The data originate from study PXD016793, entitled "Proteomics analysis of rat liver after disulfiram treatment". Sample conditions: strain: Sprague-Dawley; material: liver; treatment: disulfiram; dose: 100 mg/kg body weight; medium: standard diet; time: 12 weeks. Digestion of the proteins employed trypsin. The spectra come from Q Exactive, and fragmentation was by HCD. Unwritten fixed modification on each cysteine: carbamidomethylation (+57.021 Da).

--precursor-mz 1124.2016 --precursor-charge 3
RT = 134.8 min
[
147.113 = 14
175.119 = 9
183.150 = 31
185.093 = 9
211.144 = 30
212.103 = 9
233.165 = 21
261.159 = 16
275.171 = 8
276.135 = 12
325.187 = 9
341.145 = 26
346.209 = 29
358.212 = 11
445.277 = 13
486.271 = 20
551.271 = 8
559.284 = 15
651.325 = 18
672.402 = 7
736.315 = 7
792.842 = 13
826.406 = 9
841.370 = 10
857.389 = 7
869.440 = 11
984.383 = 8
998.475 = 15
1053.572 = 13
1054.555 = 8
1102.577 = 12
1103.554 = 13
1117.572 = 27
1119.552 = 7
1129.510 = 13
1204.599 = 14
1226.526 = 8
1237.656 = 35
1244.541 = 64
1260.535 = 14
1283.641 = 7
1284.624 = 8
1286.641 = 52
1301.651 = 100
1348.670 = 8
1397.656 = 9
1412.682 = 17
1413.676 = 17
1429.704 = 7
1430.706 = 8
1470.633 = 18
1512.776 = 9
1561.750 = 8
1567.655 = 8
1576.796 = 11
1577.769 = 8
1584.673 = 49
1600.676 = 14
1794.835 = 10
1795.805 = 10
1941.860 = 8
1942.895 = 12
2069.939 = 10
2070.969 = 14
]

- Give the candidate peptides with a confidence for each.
  1. FILDGWHEMDPENPLFQPSPSM[+15.9949]NNLVAQK (confident)

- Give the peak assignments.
  1301.651,y12
1244.541,b10
1584.673,b13
1237.656,y12-CH4SO
183.150,int(PL-CO)
211.144,int(PL)
346.209,y3
1117.572,y10
341.145,int(PEN)
233.165,a2
486.271,int(PLFQ)
1470.633,b12
651.325,y12++
1413.676,y13-NH3 iso1
1412.682,y13-NH3
261.159,b2
559.284,y10++
998.475,b8
147.113,y1
1204.599,y11
1053.572,y10-CH4SO
1129.510,b9
445.277,y4
792.842,b13++
276.135,int(FQ)
358.212,int(PLF)
869.440,b7
1576.796,y14
841.370,b14++
2069.939,b17
1794.835,b15
1512.776,y14-CH4SO
185.093,int(PS)
325.187,int(NPL)
212.103,int(NP)
1226.526,b10-H2O
275.171,y2
1567.655,b13-NH3
1941.860,b16
1430.706,y13 iso1
1284.624,y12-NH3
1283.641,y12-H2O
672.402,y6
1429.704,y13